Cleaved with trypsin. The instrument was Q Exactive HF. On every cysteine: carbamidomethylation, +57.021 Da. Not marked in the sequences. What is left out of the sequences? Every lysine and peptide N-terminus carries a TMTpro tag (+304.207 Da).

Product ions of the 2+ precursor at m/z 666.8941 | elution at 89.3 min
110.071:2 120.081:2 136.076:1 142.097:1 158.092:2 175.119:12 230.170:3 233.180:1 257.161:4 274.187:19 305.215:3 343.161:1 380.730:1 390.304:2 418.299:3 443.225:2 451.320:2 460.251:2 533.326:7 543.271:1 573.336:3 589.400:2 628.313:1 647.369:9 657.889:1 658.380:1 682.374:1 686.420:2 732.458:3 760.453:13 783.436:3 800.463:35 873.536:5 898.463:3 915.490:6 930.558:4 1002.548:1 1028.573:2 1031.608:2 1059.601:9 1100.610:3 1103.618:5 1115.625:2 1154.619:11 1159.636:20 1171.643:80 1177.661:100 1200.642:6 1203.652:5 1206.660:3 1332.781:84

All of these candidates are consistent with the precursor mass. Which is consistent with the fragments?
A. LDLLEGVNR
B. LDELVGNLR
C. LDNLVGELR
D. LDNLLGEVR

Answer: D (LDNLLGEVR). Matched ions (b and y): 5 for A, 5 for B, 9 for C and 14 for D.

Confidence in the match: almost certain
Fragment annotation:
1332.781 parent
800.463 y7
274.187 y2
760.453 b4
175.119 y1
647.369 b3
1059.601 b7
533.326 b2
915.490 y8
873.536 b5
930.558 b6
257.161 y2-NH3
418.299 b1
783.436 y7-NH3
732.458 a4
305.215 whole tag
573.336 y5
898.463 y8-NH3
460.251 y4
158.092 y1-NH3
686.420 y6
1031.608 a7
390.304 a1
443.225 y4-NH3
343.161 internal DNL
658.380 parent-NH3^2
657.889 parent-H2O^2